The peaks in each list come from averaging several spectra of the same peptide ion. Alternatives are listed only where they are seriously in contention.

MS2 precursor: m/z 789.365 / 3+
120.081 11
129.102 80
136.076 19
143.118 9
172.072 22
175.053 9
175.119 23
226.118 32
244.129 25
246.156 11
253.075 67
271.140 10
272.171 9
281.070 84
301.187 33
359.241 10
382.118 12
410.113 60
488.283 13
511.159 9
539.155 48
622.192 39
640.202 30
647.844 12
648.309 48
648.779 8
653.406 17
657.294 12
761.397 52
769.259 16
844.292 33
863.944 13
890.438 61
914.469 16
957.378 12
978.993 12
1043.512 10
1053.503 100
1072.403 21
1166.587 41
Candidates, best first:
1) C(+39.99)HEETFGLDKLYELC(+57.02)EIAR (very high)
Modified residues: cyclised carbamidomethylation on C1 and carbamidomethylation on C15; Calculated mass: 2365.0719 Da; Taxon: Escherichia coli; Stretches of unproven order: C1-H2, F6-G7
Fragment ions: 1053.50 = y8; 281.07 = b2; 253.08 = a2; 890.44 = y7; 410.11 = b3; 761.40 = y6; 539.16 = b4; 648.31 = y5; 1166.59 = y9; 622.19 = b5-H2O; 844.29 = b7; 640.20 = b5; 244.13 = internal-DK; 175.12 = y1; 1072.40 = b9; 136.08 = Imm-Y; 914.47 = y15++; 769.26 = b6-H2O; 488.28 = y4; 863.94 = y14++; 957.38 = b8; 647.84 = y10++; 657.29 = b11++; 978.99 = y16++; 382.12 = a3; 246.16 = y2; 120.08 = Imm-F; 1043.51 = y17++; 359.24 = y3; 511.16 = a4; 648.78 = b11-NH3++

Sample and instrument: Derived from Escherichia coli. Fragmentation was carried out by HCD.